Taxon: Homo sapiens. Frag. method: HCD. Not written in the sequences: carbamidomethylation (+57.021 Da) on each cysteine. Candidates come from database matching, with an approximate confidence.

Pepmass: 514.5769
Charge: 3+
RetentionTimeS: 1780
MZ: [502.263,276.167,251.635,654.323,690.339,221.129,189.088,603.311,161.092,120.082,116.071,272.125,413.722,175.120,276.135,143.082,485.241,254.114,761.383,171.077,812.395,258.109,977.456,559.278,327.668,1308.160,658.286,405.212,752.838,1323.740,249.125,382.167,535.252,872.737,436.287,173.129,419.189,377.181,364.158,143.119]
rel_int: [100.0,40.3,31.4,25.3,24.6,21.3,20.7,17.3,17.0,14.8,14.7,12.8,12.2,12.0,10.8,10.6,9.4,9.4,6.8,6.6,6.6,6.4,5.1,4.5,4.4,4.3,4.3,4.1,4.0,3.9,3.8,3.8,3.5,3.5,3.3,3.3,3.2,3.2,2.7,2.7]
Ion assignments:
175.120	y1 +R
276.167	y2 +T
405.212	y3 +E
502.263	y4 +P
251.635	y4 2+
603.311	y5 +T
690.339	y6 +S
761.383	y7 +A
977.456	y9 +ES
189.088	b2 +ST
485.241	y4-NH3
171.077	b2-H2O
272.125	b3-H2O
419.189	b4-H2O
161.092	a2
221.129	TF-CO internal
249.125	TF internal
258.109	QE internal
276.135	FQ internal
377.181	TFQ internal
120.082	immonium F
Best match: STTFQESASTPETR (99%)
Precursor error: +5.4 ppm
Share of listed intensity explained: 75%
Backbone bonds with an ion: 9 of 13
Organism: Homo sapiens
Observed mass: 1540.709 Da
Residues the ladder does not order: S1-T2, T3-Q5, E6-S7